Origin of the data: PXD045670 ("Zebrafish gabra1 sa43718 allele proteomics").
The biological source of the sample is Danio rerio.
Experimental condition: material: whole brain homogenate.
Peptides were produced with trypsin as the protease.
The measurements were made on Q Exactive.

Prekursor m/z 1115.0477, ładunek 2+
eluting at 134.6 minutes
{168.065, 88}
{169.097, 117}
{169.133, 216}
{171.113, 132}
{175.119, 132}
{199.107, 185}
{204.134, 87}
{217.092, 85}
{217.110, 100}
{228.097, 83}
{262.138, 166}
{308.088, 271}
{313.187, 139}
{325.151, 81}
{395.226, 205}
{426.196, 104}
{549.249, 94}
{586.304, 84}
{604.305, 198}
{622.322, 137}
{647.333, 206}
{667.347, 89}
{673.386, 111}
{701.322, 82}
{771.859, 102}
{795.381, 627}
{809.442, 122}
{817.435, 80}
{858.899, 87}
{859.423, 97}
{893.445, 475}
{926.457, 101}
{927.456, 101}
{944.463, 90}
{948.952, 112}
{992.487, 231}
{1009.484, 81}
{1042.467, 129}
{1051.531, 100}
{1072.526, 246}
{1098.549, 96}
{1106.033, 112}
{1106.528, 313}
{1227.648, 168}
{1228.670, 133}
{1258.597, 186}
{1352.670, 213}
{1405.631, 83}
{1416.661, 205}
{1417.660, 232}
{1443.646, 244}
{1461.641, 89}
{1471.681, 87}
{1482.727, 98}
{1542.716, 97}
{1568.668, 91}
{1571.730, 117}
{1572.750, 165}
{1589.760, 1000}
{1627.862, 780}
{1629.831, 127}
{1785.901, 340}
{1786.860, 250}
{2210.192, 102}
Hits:
1. GSTPTPVPSFGEGPRDSQGLDK (confidence 90%)
Modified residues: none
Molecular formula: C95H149N27O35
Calculated monoisotopic mass: 2228.0709 Da
Error: +4.4 ppm
Taxon: Danio rerio
Neutral mass: 2228.081 Da
Order taken from the database: G1-T3, P4-T5, P6-V7, P8-F10, G11-E12, G13-D16, S17-L20, D21-K22
Peaks accounted for:
171.113 → internal GL
199.107 → internal TP
228.097 → b3-H2O+
262.138 → y2+
325.151 → b4-H2O+
395.226 → internal PTPV
426.196 → b5-H2O+
622.322 → b7-H2O+
647.333 → y6+
795.381 → y15++
893.445 → y17++
992.487 → y19++
1072.526 → y10+
1106.033 → precursor-H2O++
1106.528 → precursor-NH3++
1258.597 → y12+
1571.730 → y15-H2O+
1572.750 → y15-NH3+
1589.760 → y15+
1785.901 → y17+